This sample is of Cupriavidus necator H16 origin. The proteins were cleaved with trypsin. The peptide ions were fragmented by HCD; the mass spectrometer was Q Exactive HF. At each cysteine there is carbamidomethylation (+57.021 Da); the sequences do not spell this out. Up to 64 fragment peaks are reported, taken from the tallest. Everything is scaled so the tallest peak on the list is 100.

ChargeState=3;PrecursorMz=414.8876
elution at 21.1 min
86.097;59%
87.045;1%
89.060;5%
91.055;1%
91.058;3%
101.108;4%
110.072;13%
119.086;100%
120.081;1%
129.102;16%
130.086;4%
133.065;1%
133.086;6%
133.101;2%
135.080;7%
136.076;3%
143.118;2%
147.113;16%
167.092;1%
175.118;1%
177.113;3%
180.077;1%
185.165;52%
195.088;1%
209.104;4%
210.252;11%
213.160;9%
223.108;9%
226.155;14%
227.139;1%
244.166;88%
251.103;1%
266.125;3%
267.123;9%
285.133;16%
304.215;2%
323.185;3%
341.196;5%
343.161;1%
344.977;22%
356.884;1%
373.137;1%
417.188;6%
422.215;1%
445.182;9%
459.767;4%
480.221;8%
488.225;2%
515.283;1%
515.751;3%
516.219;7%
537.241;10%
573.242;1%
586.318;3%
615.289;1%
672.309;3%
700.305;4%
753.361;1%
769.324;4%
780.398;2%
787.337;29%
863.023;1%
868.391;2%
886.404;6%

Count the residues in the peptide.
Peptide length = 12 residues.

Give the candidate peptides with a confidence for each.
LVSYGHAGVDPK (99%)

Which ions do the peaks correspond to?
immonium L/I 86.097 | immonium K 101.108 | immonium H 110.072 | y1-H2O 129.102 | y1-NH3 130.086 | immonium Y 136.076 | y1 147.113 | int. GH-CO 167.092 | a2 185.165 | int. GH 195.088 | int. HA 209.104 | b2 213.160 | int. SY-CO 223.108 | y2-H2O 226.155 | y2-NH3 227.139 | y2 244.166 | int. SY 251.103 | int. GHA 266.125 | int. AGVD 343.161 | int. SYGH 445.182 | y5 515.283 | y10++ 515.751 | y6 586.318 | y8 780.398

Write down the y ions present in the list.
y1, y2, y5, y6, y8 and y10.

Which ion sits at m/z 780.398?
m/z 780.398 corresponds to y8, i.e. the last 8 residues (GHAGVDPK), charge 1+.

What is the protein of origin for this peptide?
Beta-ketothiolase BktB (bktB, Q0KBP1), residues 277 to 288.